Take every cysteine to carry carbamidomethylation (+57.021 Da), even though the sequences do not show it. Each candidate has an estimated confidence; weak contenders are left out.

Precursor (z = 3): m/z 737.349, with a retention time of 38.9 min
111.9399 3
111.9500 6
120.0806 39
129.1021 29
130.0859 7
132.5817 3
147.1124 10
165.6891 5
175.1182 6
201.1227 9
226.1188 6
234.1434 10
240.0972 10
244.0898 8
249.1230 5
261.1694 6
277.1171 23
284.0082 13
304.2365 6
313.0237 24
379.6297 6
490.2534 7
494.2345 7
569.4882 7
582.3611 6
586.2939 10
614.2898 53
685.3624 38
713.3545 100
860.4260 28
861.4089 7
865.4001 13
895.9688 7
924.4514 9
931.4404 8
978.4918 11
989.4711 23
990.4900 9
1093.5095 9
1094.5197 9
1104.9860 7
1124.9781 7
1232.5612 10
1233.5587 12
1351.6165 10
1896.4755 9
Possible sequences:
1) RDSPSAVFEQDLENKEMSK, 99%
Formula: C92H148N26O35S | Share of listed intensity explained: 69% | Backbone bonds with an ion: 10 of 18 | Protein: Ubiquitin carboxyl-terminal hydrolase 38 (USP38, Q8NB14) | Protein positions: 893-911 | Organism: Homo sapiens | Stretches of unproven order: R1-A6, E13-K15, E16-M17
Peak identities:
111.9399 3 unknown
111.9500 6 unknown
120.0806 39 immonium F
129.1021 29 y1-H2O
130.0859 7 y1-NH3
132.5817 3 unknown
147.1124 10 y1
165.6891 5 unknown
175.1182 6 unknown
201.1227 9 unknown
226.1188 6 unknown
234.1434 10 y2
240.0972 10 unknown
244.0898 8 unknown
249.1230 5 internal-FE-CO
261.1694 6 unknown
277.1171 23 internal-FE
284.0082 13 unknown
304.2365 6 unknown
313.0237 24 unknown
379.6297 6 unknown
490.2534 7 unknown
494.2345 7 y4
569.4882 7 unknown
582.3611 6 unknown
586.2939 10 a6
614.2898 53 b6
685.3624 38 a7
713.3545 100 b7
860.4260 28 b8
861.4089 7 unknown
865.4001 13 y7
895.9688 7 unknown
924.4514 9 unknown
931.4404 8 unknown
978.4918 11 y8
989.4711 23 b9
990.4900 9 unknown
1093.5095 9 y9
1094.5197 9 y9 iso1
1104.9860 7 unknown
1124.9781 7 unknown
1232.5612 10 b11
1233.5587 12 b11 iso1
1351.6165 10 unknown
1896.4755 9 unknown

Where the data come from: The sample originates from Homo sapiens. The peptide ions were fragmented by HCD.